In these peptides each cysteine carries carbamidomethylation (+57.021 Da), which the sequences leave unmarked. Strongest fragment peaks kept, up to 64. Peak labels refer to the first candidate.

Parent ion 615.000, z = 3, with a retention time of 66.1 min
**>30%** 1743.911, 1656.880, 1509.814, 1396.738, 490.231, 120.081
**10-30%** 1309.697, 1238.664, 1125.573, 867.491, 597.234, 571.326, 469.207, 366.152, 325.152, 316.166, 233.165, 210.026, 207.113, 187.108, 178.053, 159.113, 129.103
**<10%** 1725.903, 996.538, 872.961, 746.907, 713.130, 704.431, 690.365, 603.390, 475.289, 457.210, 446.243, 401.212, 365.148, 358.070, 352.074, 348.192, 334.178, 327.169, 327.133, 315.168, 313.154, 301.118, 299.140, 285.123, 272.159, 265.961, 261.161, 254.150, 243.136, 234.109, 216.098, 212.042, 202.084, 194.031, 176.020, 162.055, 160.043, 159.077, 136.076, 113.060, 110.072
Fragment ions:
- y2+ +NT, 234.109
- y4+ +KL, 475.289
- y5+ +K, 603.390
- y6+ +T, 704.431
- y7+ +Y, 867.491
- y8+ +E, 996.538
- y9+ +E, 1125.573
- y10+ +L, 1238.664
- y11+ +A, 1309.697
- y12+ +S, 1396.738
- y13+ +L, 1509.814
- y14+ +F, 1656.880
- y15+ +S, 1743.911
- b2+ +VS, 187.108
- b3+ +F, 334.178
- y2-H2O+, 216.098
- y12-NH3++, 690.365
- y13-NH3++, 746.907
- y15-H2O+, 1725.903
- b3-H2O+, 316.166
- a2+, 159.113
- int SA, 159.077
- int FL-CO, 233.165
- int LE, 243.136
- int LSA-H2O, 254.150
- int FL, 261.161
- int LSA, 272.159
- int SFL, 348.192
- immonium F, 120.081
- immonium Y, 136.076
Peptide: VSFLSALEEYTKKLNT, very high, 99%
PTMs: none; Calculated monoisotopic mass: 1841.9775 Da; Intensity explained: 61%; Cleavages seen: 13 of 15; Observed mass: 1841.978 Da; Order not shown by the fragments: K13-L14, N15-T16

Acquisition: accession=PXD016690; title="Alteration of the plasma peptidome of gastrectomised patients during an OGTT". The sample was sourced from Homo sapiens. Recorded for this sample: material: blood plasma; extract: acetonitrile precipitation and HLB solid-phase extraction (peptides). There was no protease digestion in this experiment. Instrument: Q Exactive.